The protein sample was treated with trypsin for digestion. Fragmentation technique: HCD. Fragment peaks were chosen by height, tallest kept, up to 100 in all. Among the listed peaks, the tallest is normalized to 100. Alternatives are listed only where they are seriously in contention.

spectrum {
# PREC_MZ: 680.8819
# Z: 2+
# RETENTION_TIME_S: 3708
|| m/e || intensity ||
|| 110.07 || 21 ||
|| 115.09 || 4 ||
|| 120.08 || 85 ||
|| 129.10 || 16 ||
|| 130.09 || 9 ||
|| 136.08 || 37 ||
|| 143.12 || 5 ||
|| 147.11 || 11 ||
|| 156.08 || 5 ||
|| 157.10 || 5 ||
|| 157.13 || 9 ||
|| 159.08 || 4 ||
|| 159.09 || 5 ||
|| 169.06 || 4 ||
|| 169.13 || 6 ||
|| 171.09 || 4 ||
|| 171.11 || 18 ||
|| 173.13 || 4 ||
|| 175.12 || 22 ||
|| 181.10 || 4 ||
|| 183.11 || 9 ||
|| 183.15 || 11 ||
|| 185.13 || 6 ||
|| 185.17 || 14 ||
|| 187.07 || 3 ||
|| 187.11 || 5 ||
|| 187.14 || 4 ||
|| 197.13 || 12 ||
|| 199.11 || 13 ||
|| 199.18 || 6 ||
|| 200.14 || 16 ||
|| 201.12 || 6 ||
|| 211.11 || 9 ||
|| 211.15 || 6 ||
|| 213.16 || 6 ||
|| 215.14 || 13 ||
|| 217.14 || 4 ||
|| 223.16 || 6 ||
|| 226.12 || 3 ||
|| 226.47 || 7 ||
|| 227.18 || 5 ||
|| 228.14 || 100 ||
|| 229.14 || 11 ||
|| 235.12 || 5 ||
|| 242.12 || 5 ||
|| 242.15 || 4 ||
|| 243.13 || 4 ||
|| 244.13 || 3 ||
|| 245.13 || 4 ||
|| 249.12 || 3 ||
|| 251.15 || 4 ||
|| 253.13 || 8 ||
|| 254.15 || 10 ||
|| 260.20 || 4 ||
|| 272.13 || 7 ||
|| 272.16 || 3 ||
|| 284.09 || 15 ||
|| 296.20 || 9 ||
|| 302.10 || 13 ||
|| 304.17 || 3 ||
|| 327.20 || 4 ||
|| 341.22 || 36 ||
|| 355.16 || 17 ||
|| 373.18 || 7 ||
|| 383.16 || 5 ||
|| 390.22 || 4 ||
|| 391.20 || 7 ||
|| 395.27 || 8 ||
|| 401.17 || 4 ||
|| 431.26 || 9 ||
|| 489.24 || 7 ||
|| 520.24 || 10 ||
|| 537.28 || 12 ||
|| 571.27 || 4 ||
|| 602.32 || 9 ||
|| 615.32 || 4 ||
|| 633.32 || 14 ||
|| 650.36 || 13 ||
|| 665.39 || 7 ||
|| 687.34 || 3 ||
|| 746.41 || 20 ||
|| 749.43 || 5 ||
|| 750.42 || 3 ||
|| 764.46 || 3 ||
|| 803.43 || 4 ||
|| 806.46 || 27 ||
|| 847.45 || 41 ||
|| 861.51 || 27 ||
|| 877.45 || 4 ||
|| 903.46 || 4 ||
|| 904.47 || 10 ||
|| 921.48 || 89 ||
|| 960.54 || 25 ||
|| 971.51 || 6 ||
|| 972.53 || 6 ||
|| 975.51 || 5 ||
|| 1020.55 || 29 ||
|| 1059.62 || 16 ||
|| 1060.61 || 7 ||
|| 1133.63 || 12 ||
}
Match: LNLVN[+0.9840]GVIFTGGR, 0.99
Modifications: deamidation on N5
Elemental formula: C61H101N17O18
Theoretical neutral mass: 1359.7510 Da
Precursor mass error: -1.3 ppm
Matched intensity: 45%
Bonds covered: 9 of 12
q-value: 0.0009
Order not fixed by the main ion series: L1-N2, T10-G12
Fragment assignments: 120.08 Imm-F | 129.10 int. GV-28 | 157.10 int. GV | 159.08 int. TG | 175.12 y1 | 185.17 int. LV-28 | 200.14 a2 | 211.11 b2-17 | 213.16 int. LV | 228.14 b2 | 249.12 int. FT | 272.13 int. VN[+0.9840]G | 327.20 int. NLV | 341.22 b3 | 390.22 y4 | 537.28 y5 | 650.36 y6 | 749.43 y7 | 806.46 y8 | 904.47 y9-17 | 921.48 y9 | 1020.55 y10 | 1133.63 y11